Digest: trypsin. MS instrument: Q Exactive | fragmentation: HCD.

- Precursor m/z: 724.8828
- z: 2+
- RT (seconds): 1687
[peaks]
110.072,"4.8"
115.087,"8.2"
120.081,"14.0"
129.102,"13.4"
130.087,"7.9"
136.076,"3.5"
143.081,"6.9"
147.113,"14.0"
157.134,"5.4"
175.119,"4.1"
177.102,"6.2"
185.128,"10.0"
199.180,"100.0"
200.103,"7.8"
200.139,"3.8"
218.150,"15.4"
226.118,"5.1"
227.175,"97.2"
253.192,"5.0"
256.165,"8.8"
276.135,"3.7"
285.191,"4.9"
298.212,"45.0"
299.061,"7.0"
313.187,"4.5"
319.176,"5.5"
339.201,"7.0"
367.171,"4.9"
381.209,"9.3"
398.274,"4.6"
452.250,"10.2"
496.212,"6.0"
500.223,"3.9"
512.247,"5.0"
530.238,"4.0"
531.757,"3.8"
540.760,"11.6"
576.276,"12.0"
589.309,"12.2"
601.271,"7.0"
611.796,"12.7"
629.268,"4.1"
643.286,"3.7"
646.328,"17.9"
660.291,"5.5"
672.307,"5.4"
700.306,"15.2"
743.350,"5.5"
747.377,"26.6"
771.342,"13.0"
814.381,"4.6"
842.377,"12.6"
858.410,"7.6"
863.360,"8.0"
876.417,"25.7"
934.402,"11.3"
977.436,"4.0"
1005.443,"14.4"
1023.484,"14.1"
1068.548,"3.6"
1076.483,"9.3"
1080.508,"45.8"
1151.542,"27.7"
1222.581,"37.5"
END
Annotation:
| m/z | ion |
|---|---|
| 147.113 | y1 +K |
| 218.150 | y2 +A |
| 381.209 | y3 +Y |
| 452.250 | y4 +A |
| 589.309 | y5 +H |
| 646.328 | y6 +G |
| 747.377 | y7 +T |
| 876.417 | y8 +E |
| 1023.484 | y9 +F |
| 512.247 | y9++ |
| 1080.508 | y10 +G |
| 540.760 | y10++ |
| 1151.542 | y11 +A |
| 576.276 | y11++ |
| 1222.581 | y12 +A |
| 611.796 | y12++ |
| 227.175 | b2 +LI |
| 298.212 | b3 +A |
| 1068.548 | b11 |
| 129.102 | y1-H2O |
| 130.087 | y1-NH3 |
| 200.139 | y2-H2O |
| 858.410 | y8-H2O |
| 531.757 | y10-H2O++ |
| 199.180 | a2 |
| 115.087 | AA-CO internal |
| 143.081 | AA internal |
| 157.134 | IA-CO internal |
| 185.128 | IA internal |
| 200.103 | AAG internal |
| 256.165 | IAA internal |
| 276.135 | AGF internal |
| 313.187 | IAAG internal |
| 367.171 | TGHA internal |
| 110.072 | imm(H) |
| 120.081 | imm(F) |
| 136.076 | imm(Y) |
Best match: LIAAGFETGHAYAK
Confidence: 0.50
Other contenders: LLAAGFETGHAYAK (prob. 0.50)
These differ only by I and L, which have the same mass.